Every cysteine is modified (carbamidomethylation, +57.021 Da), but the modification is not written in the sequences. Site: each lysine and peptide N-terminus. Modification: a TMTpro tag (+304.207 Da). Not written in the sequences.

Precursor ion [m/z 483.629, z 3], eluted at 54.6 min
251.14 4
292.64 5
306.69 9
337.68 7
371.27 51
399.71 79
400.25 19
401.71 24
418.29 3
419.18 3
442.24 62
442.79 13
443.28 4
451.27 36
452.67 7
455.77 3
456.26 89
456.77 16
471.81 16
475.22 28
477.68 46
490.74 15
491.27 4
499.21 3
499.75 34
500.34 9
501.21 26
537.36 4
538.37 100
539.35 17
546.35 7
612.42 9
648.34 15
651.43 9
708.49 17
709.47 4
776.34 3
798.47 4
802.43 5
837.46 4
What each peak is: b3²⁺ (306.69) | b4²⁺ (371.27) | b5²⁺ (399.71) | b1 (442.24) | y1 (451.27) | b6²⁺ (456.26) | parent-H2O³⁺ (477.68) | b7-H2O²⁺ (490.74) | b2 (499.21) | b7²⁺ (499.75) | y2 (538.37) | y2+i (539.35) | b3 (612.42) | y3 (651.43) | y4 (708.49) | y4+i (709.47) | b5 (798.47) | y5 (837.46)
Possible identities:
1. HGLEGLSK	99%
Intensity explained: 72% | Backbone bonds with an ion: 7 of 7 | Neutral mass: 1447.865 Da | Residues the ladder does not order: none

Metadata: The sample under study is from Streptomyces formicae. Recorded for this sample: material: whole-cell biomass; medium: SFM agar; time: 5 days growth. The enzyme used for digestion was trypsin. MS/MS on Orbitrap Eclipse, fragmentation by CID. Expect fragment mass errors of up to 0.5 m/z.